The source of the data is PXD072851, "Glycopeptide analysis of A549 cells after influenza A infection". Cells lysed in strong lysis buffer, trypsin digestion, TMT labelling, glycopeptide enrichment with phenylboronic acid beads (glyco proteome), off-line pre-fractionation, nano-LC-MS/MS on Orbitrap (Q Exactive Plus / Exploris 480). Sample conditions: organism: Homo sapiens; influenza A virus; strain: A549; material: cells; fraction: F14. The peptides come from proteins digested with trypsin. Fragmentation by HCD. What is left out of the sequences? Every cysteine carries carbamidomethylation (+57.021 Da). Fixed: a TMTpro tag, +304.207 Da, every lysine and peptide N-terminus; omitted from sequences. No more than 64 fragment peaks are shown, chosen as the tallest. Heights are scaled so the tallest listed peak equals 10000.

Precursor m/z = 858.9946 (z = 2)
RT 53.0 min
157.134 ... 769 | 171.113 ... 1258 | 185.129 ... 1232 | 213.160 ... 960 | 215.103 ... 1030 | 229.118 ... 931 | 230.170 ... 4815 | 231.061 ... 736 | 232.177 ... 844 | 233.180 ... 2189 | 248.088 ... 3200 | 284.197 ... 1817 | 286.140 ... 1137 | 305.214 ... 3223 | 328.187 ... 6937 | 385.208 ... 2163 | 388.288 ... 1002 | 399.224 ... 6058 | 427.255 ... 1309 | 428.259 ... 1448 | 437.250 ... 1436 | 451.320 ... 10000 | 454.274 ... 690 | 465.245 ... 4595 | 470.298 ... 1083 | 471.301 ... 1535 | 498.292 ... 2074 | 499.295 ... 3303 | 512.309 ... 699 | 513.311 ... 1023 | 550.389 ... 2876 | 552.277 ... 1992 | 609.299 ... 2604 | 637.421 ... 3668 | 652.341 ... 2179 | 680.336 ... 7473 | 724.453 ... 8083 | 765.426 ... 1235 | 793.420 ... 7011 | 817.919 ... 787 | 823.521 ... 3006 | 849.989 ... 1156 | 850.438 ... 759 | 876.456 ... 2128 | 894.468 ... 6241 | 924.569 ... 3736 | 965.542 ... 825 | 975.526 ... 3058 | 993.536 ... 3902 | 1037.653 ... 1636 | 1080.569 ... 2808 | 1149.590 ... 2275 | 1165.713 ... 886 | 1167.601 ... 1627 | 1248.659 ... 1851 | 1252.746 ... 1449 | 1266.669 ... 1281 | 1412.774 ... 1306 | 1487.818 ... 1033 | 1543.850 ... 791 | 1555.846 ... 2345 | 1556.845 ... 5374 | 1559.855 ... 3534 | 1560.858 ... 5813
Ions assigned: 451.32 (y1) | 550.39 (y2) | 637.42 (y3) | 724.45 (y4) | 823.52 (y5) | 924.57 (y6) | 1037.65 (y7) | 1165.71 (y9) | 1252.75 (y10) | 465.25 (b1) | 552.28 (b2) | 609.30 (b3) | 680.34 (b4) | 793.42 (b5) | 894.47 (b6) | 993.54 (b7) | 1080.57 (b8) | 1167.60 (b9) | 1266.67 (b10) | 454.27 (y6-NH3 2+) | 876.46 (b6-H2O) | 975.53 (b7-H2O) | 1149.59 (b9-H2O) | 1248.66 (b10-H2O) | 437.25 (a1) | 652.34 (a4) | 765.43 (a5) | 965.54 (a7) | 849.99 (p-H2O 2+) | 157.13 (AL-CO internal) | 185.13 (AL internal) | 305.21 (whole tag)
Top candidate: CSGALTVSSVK - 99%
Modifications: only the fixed ones
Molecular formula: C61[13C]14H131N15[15N]4O23S
Calculated monoisotopic mass: 1715.9737 Da
Mass error: +0.6 ppm
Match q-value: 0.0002
Protein: NBAS subunit of NRZ tethering complex (NBAS, A2RRP1)
Residues: 406-416
Species: Homo sapiens
Neutral mass: 1715.975 Da
Residues the ladder does not order: none